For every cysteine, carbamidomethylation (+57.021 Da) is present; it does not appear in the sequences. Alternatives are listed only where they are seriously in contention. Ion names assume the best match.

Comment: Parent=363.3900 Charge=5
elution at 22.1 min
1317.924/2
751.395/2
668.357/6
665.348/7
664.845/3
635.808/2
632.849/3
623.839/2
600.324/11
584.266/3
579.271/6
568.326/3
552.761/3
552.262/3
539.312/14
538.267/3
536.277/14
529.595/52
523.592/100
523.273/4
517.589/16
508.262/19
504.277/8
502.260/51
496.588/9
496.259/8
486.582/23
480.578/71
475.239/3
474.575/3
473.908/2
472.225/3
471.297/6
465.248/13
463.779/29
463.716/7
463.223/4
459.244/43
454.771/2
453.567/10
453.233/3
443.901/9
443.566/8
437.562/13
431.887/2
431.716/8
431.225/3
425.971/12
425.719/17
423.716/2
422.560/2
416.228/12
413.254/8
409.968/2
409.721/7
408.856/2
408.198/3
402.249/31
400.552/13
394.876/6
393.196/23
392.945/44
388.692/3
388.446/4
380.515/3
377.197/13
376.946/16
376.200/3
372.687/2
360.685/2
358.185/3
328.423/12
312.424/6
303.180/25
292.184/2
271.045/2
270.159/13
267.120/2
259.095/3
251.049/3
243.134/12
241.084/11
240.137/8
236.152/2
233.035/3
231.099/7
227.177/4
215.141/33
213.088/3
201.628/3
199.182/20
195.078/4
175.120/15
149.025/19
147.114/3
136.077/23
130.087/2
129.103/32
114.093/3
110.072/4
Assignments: 175.12: y1, 303.18: y2, 402.25: y3, 201.63: y3^2, 539.31: y4, 270.16: y4^2, 668.36: y5, 408.20: y6^2, 472.23: y7^2, 536.28: y8^2, 600.32: y9^2, 400.55: y9^3, 664.85: y10^2, 443.57: y10^3, 486.58: y11^3, 529.60: y12^3, 227.18: b2, 751.40: y6-CH4SO, 376.20: y6-CH4SO^2, 463.22: y7-H2O^2, 463.72: y7-NH3^2, 504.28: y8-CH4SO^2, 568.33: y9-CH4SO^2, 632.85: y10-CH4SO^2, 199.18: a2, 110.07: H immonium, 443.90: y10^3 M+1
Proposed peptides:
* LLEEEKKQM[Oxidation]EHVQR, probability 0.90
Modified residues: oxidation on M9; Calculated mass: 1811.9200 Da; Matched intensity: 27%; From protein: THO complex subunit 2 (THOC2, Q8NI27); Position in protein: 938-951; Residues the ladder does not order: none

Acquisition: organism=Homo sapiens. The peptides come from proteins digested with trypsin. Fragmentation type: HCD.